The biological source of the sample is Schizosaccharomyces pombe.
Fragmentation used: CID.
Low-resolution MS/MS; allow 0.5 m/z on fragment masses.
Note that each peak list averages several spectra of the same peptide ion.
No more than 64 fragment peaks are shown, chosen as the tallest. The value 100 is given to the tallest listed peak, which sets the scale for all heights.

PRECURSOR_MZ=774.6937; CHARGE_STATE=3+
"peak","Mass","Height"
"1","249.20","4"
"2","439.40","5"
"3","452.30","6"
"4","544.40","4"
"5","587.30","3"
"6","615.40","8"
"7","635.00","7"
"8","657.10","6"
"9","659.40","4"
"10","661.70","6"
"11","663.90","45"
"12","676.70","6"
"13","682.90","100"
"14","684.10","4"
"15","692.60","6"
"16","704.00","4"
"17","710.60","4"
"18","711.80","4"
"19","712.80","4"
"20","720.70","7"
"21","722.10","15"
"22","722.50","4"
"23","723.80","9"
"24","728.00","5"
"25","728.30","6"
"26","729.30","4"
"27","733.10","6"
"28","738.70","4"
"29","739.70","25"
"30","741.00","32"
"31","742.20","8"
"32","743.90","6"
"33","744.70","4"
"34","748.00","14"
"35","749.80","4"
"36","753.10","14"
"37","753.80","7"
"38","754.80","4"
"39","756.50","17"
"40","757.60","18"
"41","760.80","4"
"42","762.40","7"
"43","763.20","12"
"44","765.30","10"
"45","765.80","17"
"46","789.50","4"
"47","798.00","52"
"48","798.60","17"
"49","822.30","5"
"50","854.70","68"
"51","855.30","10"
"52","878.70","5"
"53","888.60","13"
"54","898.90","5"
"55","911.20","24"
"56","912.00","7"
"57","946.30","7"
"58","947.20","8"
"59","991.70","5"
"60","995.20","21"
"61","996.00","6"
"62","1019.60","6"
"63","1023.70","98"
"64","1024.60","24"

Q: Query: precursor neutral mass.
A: Using (m/z − 1.00728) × 3, the mass is 2321.059 Da.

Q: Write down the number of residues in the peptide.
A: 20 residues in total.

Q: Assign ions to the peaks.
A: y6 (762.40), y10++ (635.00), y12++ (741.00), y13++ (798.00), y14++ (854.70), y15++ (911.20), y17++ (995.20), y17+++ (663.90), y18++ (1023.70), y18+++ (682.90), b6 (615.40), b7 (728.30), b13++ (723.80), a2 (249.20)

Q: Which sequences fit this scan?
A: YLGPALLNPDM[+15.9949]EDDRENTSR (almost certain)